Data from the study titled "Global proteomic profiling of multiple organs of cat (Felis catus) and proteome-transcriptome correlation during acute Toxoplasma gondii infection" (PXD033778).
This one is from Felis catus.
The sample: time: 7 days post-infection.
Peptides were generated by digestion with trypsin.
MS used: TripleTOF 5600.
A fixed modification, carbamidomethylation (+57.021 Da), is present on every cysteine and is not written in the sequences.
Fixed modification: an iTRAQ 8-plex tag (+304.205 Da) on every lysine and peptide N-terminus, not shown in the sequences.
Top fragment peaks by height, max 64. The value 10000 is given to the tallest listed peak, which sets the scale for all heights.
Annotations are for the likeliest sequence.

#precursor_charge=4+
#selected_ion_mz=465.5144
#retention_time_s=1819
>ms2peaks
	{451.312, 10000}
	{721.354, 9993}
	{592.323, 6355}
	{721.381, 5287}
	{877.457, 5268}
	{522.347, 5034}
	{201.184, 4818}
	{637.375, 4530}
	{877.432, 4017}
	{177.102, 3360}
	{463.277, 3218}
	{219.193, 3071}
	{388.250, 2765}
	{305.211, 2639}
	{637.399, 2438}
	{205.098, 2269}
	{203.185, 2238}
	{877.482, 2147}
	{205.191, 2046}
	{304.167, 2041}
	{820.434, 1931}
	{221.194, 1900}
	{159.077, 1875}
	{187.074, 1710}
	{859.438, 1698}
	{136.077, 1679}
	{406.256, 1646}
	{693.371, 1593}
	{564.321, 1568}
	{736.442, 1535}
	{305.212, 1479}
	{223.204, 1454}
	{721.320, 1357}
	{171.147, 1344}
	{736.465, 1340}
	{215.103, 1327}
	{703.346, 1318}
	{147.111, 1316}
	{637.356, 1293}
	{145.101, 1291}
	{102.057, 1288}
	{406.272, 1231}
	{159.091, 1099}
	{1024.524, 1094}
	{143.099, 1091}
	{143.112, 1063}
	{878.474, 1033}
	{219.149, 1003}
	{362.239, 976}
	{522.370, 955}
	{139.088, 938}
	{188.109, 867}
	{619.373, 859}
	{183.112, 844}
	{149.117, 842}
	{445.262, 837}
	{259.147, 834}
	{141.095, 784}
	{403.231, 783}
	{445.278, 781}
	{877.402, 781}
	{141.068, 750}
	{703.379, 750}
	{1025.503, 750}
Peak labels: 451.312 = y1 +K; 522.347 = y2 +A; 637.375 = y3 +D; 736.442 = y4 +V; 406.256 = b1 +T; 463.277 = b2 +G; 592.323 = b3 +E; 721.354 = b4 +E; 820.434 = b5 +V; 877.457 = b6 +G; 1024.524 = b7 +F; 619.373 = y3-H2O; 445.278 = b2-H2O; 703.346 = b4-H2O; 859.438 = b6-H2O; 564.321 = a3; 403.231 = int VGFV; 305.211 = intact tag
Candidates, best first:
  TGEEVGFVVDAK (secure, 99%)
Chemical formula: C69[13C]14H135N19[15N]2O26; Monoisotopic mass: 1858.0298 Da; Precursor error: -0.7 ppm; Explained intensity: 44%; Cleavages seen: 11 of 11; Organism: Felis catus; Observed mass: 1858.028 Da; Stretches of unproven order: none